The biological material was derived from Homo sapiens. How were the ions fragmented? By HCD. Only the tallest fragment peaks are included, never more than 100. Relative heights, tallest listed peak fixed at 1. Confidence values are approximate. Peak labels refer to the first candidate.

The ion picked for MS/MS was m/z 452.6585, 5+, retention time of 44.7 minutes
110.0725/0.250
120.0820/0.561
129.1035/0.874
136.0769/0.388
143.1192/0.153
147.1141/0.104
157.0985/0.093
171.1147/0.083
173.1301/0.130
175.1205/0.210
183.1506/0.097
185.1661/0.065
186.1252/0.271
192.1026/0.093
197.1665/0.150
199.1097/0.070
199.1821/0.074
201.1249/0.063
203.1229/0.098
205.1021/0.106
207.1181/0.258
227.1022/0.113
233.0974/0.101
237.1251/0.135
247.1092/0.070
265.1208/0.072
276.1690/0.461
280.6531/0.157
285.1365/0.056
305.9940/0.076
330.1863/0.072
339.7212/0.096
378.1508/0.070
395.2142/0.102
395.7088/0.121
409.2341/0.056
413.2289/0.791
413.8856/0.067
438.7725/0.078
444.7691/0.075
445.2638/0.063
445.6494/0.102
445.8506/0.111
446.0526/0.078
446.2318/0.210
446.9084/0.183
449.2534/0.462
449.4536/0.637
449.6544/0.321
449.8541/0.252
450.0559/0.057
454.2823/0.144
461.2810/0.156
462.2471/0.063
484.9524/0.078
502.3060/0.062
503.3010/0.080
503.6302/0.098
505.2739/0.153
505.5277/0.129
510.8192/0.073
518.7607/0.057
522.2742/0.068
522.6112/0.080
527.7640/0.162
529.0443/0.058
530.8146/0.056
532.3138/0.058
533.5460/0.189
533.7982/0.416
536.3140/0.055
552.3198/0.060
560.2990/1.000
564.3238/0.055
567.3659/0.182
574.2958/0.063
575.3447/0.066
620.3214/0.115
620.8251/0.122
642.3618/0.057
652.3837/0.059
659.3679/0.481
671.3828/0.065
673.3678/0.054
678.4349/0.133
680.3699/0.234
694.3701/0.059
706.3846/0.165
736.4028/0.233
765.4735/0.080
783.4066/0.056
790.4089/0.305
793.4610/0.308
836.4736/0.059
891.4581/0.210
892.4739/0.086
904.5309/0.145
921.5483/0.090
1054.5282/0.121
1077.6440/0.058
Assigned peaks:
m/z 110.07: imm H
m/z 120.08: imm F
m/z 129.10: internal-VG-CO
m/z 136.08: imm Y
m/z 157.10: internal-VG
m/z 173.13: internal-IS-CO
m/z 175.12: y1
m/z 186.13: internal-GK
m/z 199.11: internal-PE-CO
m/z 201.12: internal-IS
m/z 205.10: internal-TM-CO
m/z 207.12: y3 2+
m/z 227.10: internal-PE
m/z 233.10: internal-TM
m/z 237.13: internal-YT-CO
m/z 247.11: internal-YT-H2O
m/z 265.12: internal-YT
m/z 276.17: y2
m/z 280.65: y4 2+
m/z 285.14: internal-FH
m/z 330.19: y5 2+
m/z 339.72: b6-NH3 2+
m/z 395.21: y3-H2O
m/z 395.71: y6 2+
m/z 413.23: y3
m/z 413.89: y10 3+
m/z 446.23: y7 2+
m/z 446.91: y11 3+
m/z 449.25: precursor-NH3 5+
m/z 449.45: precursor-NH3 5+ M+1
m/z 449.65: precursor-NH3 5+ M+2
m/z 449.85: precursor-NH3 5+ M+3
m/z 454.28: internal-ISRP
m/z 461.28: b8 2+
m/z 502.31: b9-NH3 2+
m/z 510.82: b9 2+
m/z 518.76: y8-H2O 2+
m/z 522.27: y13 3+
m/z 522.61: y13 3+ M+1
m/z 527.76: y8 2+
m/z 530.81: b10-NH3 2+
m/z 536.31: internal-PLPEV
m/z 560.30: y4
m/z 620.32: y10 2+
m/z 620.83: y10 2+ M+1
m/z 659.37: y5
m/z 673.37: y17 3+
m/z 678.43: b6-NH3
m/z 790.41: y6
m/z 891.46: y7
m/z 904.53: b8-NH3
m/z 1054.53: y8
m/z 1077.64: b10
Candidates, best first:
- KISRPLPEVGKYTMVFHTR (99%)
PTMs: none | Molecular formula: C103H167N29O26S | Calculated monoisotopic mass: 2258.2358 Da | Explained intensity: 70% | Protein match: Beta-1,4-galactosyltransferase 4 (B4GALT4, O60513) | Position in protein: 273-291 | Taxon: Homo sapiens | Neutral mass: 2258.256 Da